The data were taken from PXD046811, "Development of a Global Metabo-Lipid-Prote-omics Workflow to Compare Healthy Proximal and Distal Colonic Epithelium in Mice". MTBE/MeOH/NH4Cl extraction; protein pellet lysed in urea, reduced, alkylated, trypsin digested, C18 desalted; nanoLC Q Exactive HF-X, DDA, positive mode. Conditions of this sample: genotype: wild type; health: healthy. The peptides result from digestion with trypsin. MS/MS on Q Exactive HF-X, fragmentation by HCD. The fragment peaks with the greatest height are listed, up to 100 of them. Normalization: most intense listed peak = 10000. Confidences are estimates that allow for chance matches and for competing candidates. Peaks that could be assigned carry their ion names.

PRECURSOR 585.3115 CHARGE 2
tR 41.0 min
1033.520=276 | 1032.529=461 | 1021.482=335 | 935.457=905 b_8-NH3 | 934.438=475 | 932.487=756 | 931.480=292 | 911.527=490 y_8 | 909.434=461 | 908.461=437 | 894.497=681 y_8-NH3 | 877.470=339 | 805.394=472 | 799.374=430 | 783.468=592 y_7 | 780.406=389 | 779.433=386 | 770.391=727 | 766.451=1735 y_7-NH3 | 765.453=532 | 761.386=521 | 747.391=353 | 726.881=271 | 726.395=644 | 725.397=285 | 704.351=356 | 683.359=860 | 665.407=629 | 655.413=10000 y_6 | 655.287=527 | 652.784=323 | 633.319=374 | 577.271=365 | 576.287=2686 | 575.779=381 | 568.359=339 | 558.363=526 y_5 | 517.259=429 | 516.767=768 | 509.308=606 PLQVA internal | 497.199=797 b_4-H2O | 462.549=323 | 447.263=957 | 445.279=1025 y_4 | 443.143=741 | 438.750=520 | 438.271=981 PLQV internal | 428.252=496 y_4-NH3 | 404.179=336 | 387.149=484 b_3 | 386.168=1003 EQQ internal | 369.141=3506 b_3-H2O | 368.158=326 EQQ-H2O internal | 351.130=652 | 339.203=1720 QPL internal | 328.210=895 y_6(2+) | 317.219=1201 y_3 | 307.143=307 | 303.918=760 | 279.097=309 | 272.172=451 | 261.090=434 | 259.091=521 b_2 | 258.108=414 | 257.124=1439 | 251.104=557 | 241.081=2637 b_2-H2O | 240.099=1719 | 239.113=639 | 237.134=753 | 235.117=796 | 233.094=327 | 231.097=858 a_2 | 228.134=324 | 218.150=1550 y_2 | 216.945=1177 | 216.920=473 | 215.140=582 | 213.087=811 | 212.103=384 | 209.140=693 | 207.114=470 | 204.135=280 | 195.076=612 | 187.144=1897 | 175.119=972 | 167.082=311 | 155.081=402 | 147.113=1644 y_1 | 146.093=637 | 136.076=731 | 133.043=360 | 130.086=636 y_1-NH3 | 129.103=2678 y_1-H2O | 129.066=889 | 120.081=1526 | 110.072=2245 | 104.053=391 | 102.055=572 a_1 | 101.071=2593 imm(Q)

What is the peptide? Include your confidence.
* EEQQPLQVAK 0.99

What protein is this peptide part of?
Synaptopodin-2 (Synpo2, Q91YE8), residues 26 to 35.

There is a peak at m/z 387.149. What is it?
m/z 387.149 is identified as b_3, representing the first 3 residues (EEQ), charge 1+.

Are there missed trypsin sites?
No, none.